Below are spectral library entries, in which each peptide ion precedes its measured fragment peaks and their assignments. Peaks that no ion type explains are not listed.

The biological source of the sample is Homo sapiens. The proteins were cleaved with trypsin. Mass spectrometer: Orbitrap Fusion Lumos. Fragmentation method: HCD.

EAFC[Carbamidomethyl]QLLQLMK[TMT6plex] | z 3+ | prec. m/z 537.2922
120.080	325	imm F
133.042	81	imm C(cam)
173.092	43	a2
214.155	50	internal QL-CO
230.169	359	whole tag
242.150	93	internal QL
289.096	239	internal C[Carbamidomethyl]Q
308.106	63	internal FC[Carbamidomethyl]
330.144	50	b3-H2O
355.232	39	internal QLL
376.275	822	y1
402.181	71	internal C[Carbamidomethyl]QL
436.165	124	internal FC[Carbamidomethyl]Q
490.175	44	b4-H2O
507.316	999	y2
508.185	47	b4
618.233	116	b5-H2O
620.399	571	y3
636.243	133	b5
730.445	47	y4-H2O
731.311	129	b6-H2O
731.437	194	y4-NH3
748.456	262	y4
749.326	159	b6
861.541	63	y5
Match confidence: secure

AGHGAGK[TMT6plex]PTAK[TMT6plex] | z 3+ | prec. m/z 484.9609
110.071	731	imm H
167.093	36	internal GH-CO
195.088	128	internal GH
230.171	249	whole tag
238.130	37	a3
248.115	153	b3-H2O
266.125	178	b3
323.147	95	b4
376.277	88	y1
394.184	34	b5
404.736	100	b7++
415.287	43	internal GK[TMT6plex]
442.276	237	y9+++
447.314	80	y2
478.958	48	parent-H2O+++
501.840	71	y5++
530.351	273	y6++
543.347	153	internal GAGK[TMT6plex]
548.360	54	y3
565.869	258	y7++
594.380	999	y8++
645.414	525	y4
Match confidence: secure